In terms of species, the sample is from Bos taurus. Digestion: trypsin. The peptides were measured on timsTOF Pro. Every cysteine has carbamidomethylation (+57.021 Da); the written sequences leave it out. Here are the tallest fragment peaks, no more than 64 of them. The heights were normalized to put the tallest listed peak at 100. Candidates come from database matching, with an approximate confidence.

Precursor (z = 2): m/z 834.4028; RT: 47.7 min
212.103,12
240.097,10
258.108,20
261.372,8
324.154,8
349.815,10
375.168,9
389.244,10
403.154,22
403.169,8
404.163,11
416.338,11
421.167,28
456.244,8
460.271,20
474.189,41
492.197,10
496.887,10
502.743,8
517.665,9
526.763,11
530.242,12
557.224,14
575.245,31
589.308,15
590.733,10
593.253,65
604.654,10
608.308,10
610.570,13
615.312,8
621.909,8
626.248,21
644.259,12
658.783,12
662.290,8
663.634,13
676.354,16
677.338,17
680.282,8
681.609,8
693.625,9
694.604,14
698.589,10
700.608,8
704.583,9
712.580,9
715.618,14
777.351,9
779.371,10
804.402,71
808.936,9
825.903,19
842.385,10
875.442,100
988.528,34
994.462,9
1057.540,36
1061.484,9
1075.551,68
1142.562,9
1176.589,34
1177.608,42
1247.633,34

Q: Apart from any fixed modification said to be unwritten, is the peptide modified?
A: No, none to report.

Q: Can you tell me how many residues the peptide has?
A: Its length is 15 residues.

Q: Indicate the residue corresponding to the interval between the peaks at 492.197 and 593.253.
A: The interval measures 101.056 and matches threonine (T), residue mass 101.048.

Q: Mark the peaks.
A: 240.097 [b2-H2O+], 258.108 [b2+], 389.244 [y3+], 403.154 [b3-H2O+], 421.167 [b3+], 460.271 [y4+], 474.189 [b4-H2O+], 492.197 [b4+], 575.245 [b5-H2O+], 589.308 [y5+], 593.253 [b5+], 615.312 [y12-H2O++], 676.354 [y6+], 680.282 [b6+], 804.402 [y7+], 825.903 [p-NH3++], 875.442 [y8+], 988.528 [y9+], 1057.540 [y10-H2O+], 1061.484 [b10-H2O+], 1075.551 [y10+], 1176.589 [y11+], 1247.633 [y12+]

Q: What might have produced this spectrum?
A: EQYATSLAQSEAELK (99%)

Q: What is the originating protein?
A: Microtubule actin crosslinking factor 1 (MACF1, A0AAA9T0L5), residues 3858 to 3872.